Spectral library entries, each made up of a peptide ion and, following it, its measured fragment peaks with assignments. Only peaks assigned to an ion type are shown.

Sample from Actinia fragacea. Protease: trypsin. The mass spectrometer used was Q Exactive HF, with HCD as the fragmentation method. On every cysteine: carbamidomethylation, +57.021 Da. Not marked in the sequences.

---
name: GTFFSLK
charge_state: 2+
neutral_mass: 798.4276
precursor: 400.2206
mzs: [120.081, 641.363, 494.295, 131.081, 147.112, 347.228, 129.102, 159.076, 130.086, 267.149, 260.196, 364.164, 382.175, 295.144, 173.128, 141.065, 235.107, 391.214, 476.285, 288.133, 201.123]
intensities: [100, 46, 45, 38, 35, 35, 25, 24, 20, 16, 15, 13, 12, 7, 6, 6, 4, 4, 4, 4, 4]
annotation: ["immonium F", "y5", "y4", "a2", "y1", "y3", "y1-H2O", "b2", "y1-NH3", "int(FF-CO)", "y2", "int(FFS-H2O)", "int(FFS)", "int(FF)", "int(SL-CO)", "b2-H2O", "int(FS)", "precursor-H2O^2", "y4-H2O", "b3-H2O", "int(SL)"]
How sure: 99%

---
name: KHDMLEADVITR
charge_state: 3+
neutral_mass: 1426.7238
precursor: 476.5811
mzs: [389.249, 603.344, 488.317, 674.380, 276.166, 175.119, 803.423, 940.416, 625.310, 102.055, 104.053, 187.107, 512.227, 754.352, 381.186, 259.139, 470.711, 266.160, 785.413, 377.680, 110.071, 243.133, 187.071, 215.138, 413.197, 215.102, 497.216, 825.389, 253.092]
intensities: [100, 73, 71, 62, 43, 30, 24, 22, 21, 21, 18, 18, 18, 17, 15, 15, 14, 12, 11, 11, 10, 8, 8, 7, 7, 7, 6, 6, 6]
annotation: ["y3", "y5", "y4", "y6", "y2", "y1", "y7", "b8", "b5", "immonium E", "immonium M", "int(DV-CO)", "b4", "b6", "b3", "y2-NH3", "b8^2", "b2", "y7-H2O", "b6^2", "immonium H", "int(LE)", "int(AD)", "int(IT)", "b7^2", "int(DV)", "int(HDML)", "b7", "int(HD)"]
How sure: 99%

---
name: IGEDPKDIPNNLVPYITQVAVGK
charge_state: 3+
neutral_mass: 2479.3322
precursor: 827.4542
mzs: [1075.614, 597.293, 868.442, 653.835, 538.311, 1193.581, 326.147, 261.124, 588.782, 815.498, 233.129, 540.274, 136.076, 1079.536, 415.184, 603.313, 204.135, 1174.674, 978.559, 171.113, 1405.722, 129.102, 212.103, 755.354, 473.308, 300.155, 454.264, 374.207]
intensities: [100, 46, 44, 24, 23, 19, 18, 17, 17, 16, 15, 15, 14, 13, 13, 11, 10, 10, 9, 9, 9, 8, 8, 8, 7, 7, 6, 6]
annotation: ["y10", "b11^2", "b8", "b12^2", "y10^2", "b11", "int(PNN)", "int(PY)", "b11-NH3^2", "y8", "int(PY-CO)", "b10^2", "immonium Y", "b10", "b4", "int(PYITQ)", "y2", "y11", "y9", "b2", "b13", "y1-H2O", "int(PN)", "b7", "y5", "b3", "int(PKDI)", "int(PYI)"]
How sure: 99%

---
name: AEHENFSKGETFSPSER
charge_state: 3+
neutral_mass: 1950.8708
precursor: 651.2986
mzs: [1009.458, 110.072, 575.279, 488.247, 722.346, 823.395, 584.604, 120.081, 338.146, 175.119, 267.109, 173.093, 808.376, 467.189, 728.298, 876.402, 244.093, 952.437, 743.350, 807.873, 581.231, 645.294, 815.333, 249.099]
intensities: [100, 97, 93, 87, 82, 79, 76, 59, 55, 46, 42, 36, 33, 30, 29, 26, 26, 25, 24, 24, 22, 21, 19, 18]
annotation: ["y9", "immonium H", "y5", "y4", "y6", "y7", "y15^3", "immonium F", "b3", "y1", "int(EH)", "a2", "y14^2 iso1", "b4", "b6", "y15^2", "int(EN)", "y8", "y13^2", "y14^2", "b5", "precursor-H2O^3", "b7", "int(EH-H2O)"]
How sure: 99%